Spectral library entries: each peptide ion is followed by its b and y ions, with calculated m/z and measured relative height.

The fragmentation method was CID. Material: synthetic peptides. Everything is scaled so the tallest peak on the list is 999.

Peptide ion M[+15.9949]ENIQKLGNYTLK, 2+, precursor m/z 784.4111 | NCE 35
260.197 40 y2
277.085 80 b2
361.245 100 y3
391.128 50 b3
437.229 10 b7²⁺
504.212 10 b4
524.308 170 y4
589.351 50 y10²⁺
604.292 10 b10²⁺
638.351 180 y5
646.372 370 y11²⁺
654.816 10 b11²⁺
695.372 999 y6
710.893 20 y12²⁺
711.358 20 b12²⁺
760.366 190 b6
808.456 589 y7
873.450 270 b7
930.471 40 b8
1044.514 60 b9
1207.578 60 b10
1291.737 140 y11
1308.625 50 b11
1421.709 70 b12

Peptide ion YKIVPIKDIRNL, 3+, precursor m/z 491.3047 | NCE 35
292.166 130 b2
301.189 10 b5²⁺
379.730 70 y6²⁺
402.246 20 y3
405.250 40 b3
479.292 60 b8²⁺
484.798 280 y8²⁺
504.318 40 b4
515.330 130 y4
534.332 220 y9²⁺
590.874 999 y10²⁺
601.371 20 b5
613.885 10 b10²⁺
630.357 180 y5
654.922 170 y11²⁺
714.455 70 b6
758.452 60 y6
968.589 50 y8

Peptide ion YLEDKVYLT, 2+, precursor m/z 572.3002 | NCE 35
233.150 110 y2
277.155 400 b2
396.213 30 y3
406.197 80 b3
456.229 40 b7²⁺
490.769 50 y8²⁺
495.281 20 y4
512.771 290 b8²⁺
521.224 60 b4
623.376 50 y5
649.319 50 b5
738.403 220 y6
748.388 160 b6
867.446 999 y7
911.451 360 b7
980.530 40 y8
1024.535 350 b8

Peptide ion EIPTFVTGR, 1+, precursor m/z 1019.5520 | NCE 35
333.188 20 y3
432.257 30 y4
441.234 10 b4
579.325 50 y5
588.303 40 b5
680.373 30 y6
687.371 50 b6
777.425 220 y7
788.419 20 b7
890.509 999 y8

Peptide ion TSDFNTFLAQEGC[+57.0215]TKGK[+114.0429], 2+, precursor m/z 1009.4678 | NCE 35
304.114 10 b3
318.177 140 y2
446.272 140 y3
451.182 40 b4
547.320 200 y4
565.225 60 b5
603.301 10 y10²⁺
666.273 50 b6
676.835 40 y11²⁺
707.350 110 y5
727.359 40 y12²⁺
764.372 639 y6
784.380 130 y13²⁺
813.341 70 b7
857.914 200 y14²⁺
879.394 30 b16²⁺
893.415 509 y7
915.428 110 y15²⁺
926.425 120 b8
958.944 60 y16²⁺
997.463 40 b9
1021.473 140 y8
1092.510 999 y9
1125.521 80 b10
1205.594 589 y10
1254.564 120 b11
1311.585 30 b12
1352.663 320 y11
1453.710 200 y12
1471.616 40 b13
1567.753 50 y13
1572.663 30 b14
1700.758 90 b15
1757.780 60 b16

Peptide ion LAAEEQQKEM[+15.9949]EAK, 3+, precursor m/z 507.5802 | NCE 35
185.128 50 b2
568.766 50 y9²⁺
633.288 40 y10²⁺
668.806 999 y11²⁺
704.325 240 y12²⁺

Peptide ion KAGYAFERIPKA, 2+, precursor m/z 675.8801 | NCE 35
218.150 20 y2
257.161 20 b3
315.203 130 y3
420.224 40 b4
428.287 30 y4
462.240 30 b8²⁺
466.272 20 y8²⁺
491.261 60 b5
518.782 50 b9²⁺
547.803 40 y9²⁺
567.309 120 b10²⁺
576.314 130 y10²⁺
584.388 130 y5
611.833 170 y11²⁺
631.356 999 b11²⁺
638.330 50 b6
713.430 90 y6
767.372 80 b7
860.499 190 y7
923.473 60 b8
931.536 180 y8
1036.557 300 b9
1094.599 50 y9
1133.610 30 b10
1151.621 120 y10
1222.658 70 y11

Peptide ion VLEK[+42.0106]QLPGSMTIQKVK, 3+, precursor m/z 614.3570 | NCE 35
213.160 40 b2
342.202 10 b3
358.737 10 y6²⁺
502.335 10 y4
512.308 30 b4
544.810 200 y10²⁺
601.352 110 y11²⁺
640.366 20 b5
665.382 130 y12²⁺
716.466 20 y6
750.434 240 y13²⁺
753.451 50 b6
814.956 999 y14²⁺
847.507 20 y7
871.498 90 y15²⁺
1088.613 30 y10